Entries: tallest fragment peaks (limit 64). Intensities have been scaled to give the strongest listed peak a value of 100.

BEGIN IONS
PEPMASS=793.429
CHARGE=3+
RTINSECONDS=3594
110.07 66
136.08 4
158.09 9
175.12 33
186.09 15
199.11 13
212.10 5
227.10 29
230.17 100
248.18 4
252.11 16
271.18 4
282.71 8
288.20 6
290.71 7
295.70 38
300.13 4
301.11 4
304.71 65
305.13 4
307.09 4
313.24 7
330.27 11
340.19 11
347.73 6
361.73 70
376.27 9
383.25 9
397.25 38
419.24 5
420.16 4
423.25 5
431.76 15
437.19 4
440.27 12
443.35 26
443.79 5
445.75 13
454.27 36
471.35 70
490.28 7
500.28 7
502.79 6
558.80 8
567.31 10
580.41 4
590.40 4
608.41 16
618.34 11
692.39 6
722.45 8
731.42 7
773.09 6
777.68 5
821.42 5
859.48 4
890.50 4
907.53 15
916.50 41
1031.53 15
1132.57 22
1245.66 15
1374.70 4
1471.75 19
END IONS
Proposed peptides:
1. [+229.1629]-KIHNANPELTDGQIQAMLR - secure, 99%
Modifications: a TMT 6/10/11-plex tag on the N-terminus
Chemical formula: C99[13C]4H173N30[15N]O31S
Share of listed intensity explained: 87%
Bond coverage: 17 of 18
Taxon: Mus musculus
Observed mass: 2377.265 Da
Order not shown by the fragments: K1-I2
Matched peaks:
ion	m/z
immonium H	110.07
y(1)-NH3	158.09
y(1)	175.12
NA internal	186.09
PE-CO internal	199.11
NP internal	212.10
PE internal	227.10
intact tag	230.17
HN internal	252.11
y(2)-NH3	271.18
y(2)	288.20
b(3)-H2O++	295.70
NAN internal	300.13
DGQ internal	301.11
b(3)++	304.71
a(1)	330.27
PEL internal	340.19
b(4)++	361.73
b(5)++	397.25
y(3)	419.24
HNAN internal	437.19
a(2)	443.35
b(6)-NH3++	445.75
b(6)++	454.27
b(2)	471.35
y(4)	490.28
b(7)++	502.79
b(8)-NH3++	558.80
b(8)++	567.31
a(3)	580.41
b(3)-H2O	590.40
b(3)	608.41
y(5)	618.34
b(4)	722.45
y(6)	731.42
y(7)	859.48
b(6)-NH3	890.50
b(6)	907.53
y(8)	916.50
y(9)	1031.53
y(10)	1132.57
y(11)	1245.66
y(12)	1374.70
y(13)	1471.75

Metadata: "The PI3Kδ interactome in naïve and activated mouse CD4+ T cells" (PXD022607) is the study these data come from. organism=Mus musculus. Sample conditions: material: CD4+ T cell blasts; extract: streptavidin affinity purification; mixed: p110δ-AviTag vs control pull-down, unstimulated vs TCR-stimulated. Digested with trypsin. Peptides were fragmented with HCD and the spectra were recorded on Q Exactive Plus.